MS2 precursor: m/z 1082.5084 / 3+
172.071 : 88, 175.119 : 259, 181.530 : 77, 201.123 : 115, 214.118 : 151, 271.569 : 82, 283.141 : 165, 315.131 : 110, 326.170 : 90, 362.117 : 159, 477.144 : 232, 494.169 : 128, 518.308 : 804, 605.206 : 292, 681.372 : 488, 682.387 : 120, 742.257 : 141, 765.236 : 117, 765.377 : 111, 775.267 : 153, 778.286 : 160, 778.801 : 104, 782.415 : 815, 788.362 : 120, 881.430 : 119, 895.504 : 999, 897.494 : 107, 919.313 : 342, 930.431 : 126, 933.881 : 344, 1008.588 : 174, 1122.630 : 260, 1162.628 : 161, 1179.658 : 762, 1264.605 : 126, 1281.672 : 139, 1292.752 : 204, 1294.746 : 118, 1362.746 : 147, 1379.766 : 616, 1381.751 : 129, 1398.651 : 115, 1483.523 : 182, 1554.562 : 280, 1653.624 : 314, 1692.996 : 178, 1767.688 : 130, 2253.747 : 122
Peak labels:
| m/z | ion |
|---|---|
| 172.071 | internal GN |
| 175.119 | y1 |
| 201.123 | internal SL |
| 214.118 | internal VN |
| 315.131 | internal ADQ |
| 362.117 | b3 |
| 477.144 | b4 |
| 518.308 | y4 |
| 605.206 | b5 |
| 681.372 | y5 |
| 742.257 | b12^2+ |
| 765.236 | b6 |
| 782.415 | y6 |
| 895.504 | y7 |
| 919.313 | b8-18 |
| 933.881 | b16^2+ |
| 1008.588 | y8 |
| 1122.630 | y9 |
| 1162.628 | y10-17 |
| 1179.658 | y10 |
| 1292.752 | y11 |
| 1362.746 | y12-17 |
| 1379.766 | y12 |
| 1483.523 | b12 |
| 1554.562 | b13 |
| 1653.624 | b14 |
| 1767.688 | b15 |
Rank 1: C[+39.9949]FADQC[+57.0215]TAC[+57.0215]EKEAVNVSLGNLLTYPFVR [0.70]
Precursor neutral mass: 3244.503 Da

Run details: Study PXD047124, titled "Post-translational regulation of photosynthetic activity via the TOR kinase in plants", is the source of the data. The biological material was derived from Nicotiana benthamiana. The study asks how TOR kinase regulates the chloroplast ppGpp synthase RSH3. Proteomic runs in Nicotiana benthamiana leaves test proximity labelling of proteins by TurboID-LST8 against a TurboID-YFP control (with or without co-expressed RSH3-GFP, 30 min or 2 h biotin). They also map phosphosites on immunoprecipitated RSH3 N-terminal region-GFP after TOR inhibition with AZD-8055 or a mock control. Conditions of this sample: material: leaf. Enzyme used for proteolysis: trypsin. Fragment spectra were generated by HCD and measured on Q Exactive.